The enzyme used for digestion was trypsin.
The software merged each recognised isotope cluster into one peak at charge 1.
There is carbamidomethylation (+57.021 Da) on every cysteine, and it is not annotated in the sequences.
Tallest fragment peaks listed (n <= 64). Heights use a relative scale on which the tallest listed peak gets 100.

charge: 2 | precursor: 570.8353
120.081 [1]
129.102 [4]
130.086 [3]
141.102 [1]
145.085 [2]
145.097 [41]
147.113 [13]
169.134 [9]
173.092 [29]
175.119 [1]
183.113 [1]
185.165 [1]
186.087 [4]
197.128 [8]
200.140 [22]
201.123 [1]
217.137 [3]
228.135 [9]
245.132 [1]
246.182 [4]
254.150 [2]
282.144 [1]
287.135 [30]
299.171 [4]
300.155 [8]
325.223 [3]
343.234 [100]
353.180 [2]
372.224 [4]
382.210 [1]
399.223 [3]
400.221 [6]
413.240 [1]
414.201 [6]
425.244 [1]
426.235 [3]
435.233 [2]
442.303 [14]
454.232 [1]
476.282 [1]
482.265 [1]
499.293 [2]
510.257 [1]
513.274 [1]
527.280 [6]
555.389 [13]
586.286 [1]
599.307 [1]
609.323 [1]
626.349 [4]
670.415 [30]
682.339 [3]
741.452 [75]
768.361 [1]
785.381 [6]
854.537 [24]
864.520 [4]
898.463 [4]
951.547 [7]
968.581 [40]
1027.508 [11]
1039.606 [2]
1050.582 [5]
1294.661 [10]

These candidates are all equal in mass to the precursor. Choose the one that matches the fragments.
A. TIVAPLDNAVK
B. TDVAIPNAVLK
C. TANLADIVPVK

C fits best. b and y ions with a match: 3 for A, 2 for B and 13 for C.

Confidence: firm
Fragment ions:
- y_1-H2O+, 129.102
- y_1-NH3+, 130.086
- a_2+, 145.097
- y_1+, 147.113
- int VP-CO, 169.134
- b_2+, 173.092
- int AN, 186.087
- int VP, 197.128
- int NL-CO, 200.140
- int NL, 228.135
- y_2+, 246.182
- b_3+, 287.135
- int ANL, 299.171
- int LAD, 300.155
- y_3-H2O+, 325.223
- y_3+, 343.234
- a_4+, 372.224
- b_4-H2O+, 382.210
- int ADIV, 399.223
- b_4+, 400.221
- int LADI, 413.240
- int NLAD, 414.201
- int DIVP, 425.244
- y_4+, 442.303
- b_5-NH3+, 454.232
- y_9-NH3++, 476.282
- y_5+, 555.389
- b_6+, 586.286
- y_6+, 670.415
- b_7-NH3+, 682.339
- y_7+, 741.452
- y_8+, 854.537
- y_9-NH3+, 951.547
- y_9+, 968.581